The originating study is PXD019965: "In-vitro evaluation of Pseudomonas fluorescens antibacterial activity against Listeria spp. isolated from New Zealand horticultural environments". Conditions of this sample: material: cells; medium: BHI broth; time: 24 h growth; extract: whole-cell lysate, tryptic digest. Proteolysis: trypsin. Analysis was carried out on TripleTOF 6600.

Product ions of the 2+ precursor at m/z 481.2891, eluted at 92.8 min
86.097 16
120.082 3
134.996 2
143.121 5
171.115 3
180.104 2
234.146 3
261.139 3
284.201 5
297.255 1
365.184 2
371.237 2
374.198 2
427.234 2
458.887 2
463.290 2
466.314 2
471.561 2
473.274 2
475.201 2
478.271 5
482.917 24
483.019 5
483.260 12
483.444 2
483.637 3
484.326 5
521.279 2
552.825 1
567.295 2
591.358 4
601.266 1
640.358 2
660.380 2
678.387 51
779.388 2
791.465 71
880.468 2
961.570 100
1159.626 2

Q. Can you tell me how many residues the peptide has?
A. The peptide is 9 residues long.

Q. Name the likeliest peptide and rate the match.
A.
1) GLLSILMSK [very high]

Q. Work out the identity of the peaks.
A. 86.097 (imm(L/I)), 171.115 (b2), 234.146 (y2), 284.201 (b3), 365.184 (y3), 478.271 (y4), 591.358 (y5), 660.380 (y6-H2O), 678.387 (y6), 791.465 (y7)

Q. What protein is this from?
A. Uncharacterized protein (PS862_05123, A0A5E7PEI5), residues 96 to 104 (shared; other genes: 43).

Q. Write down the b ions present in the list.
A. b2 and b3.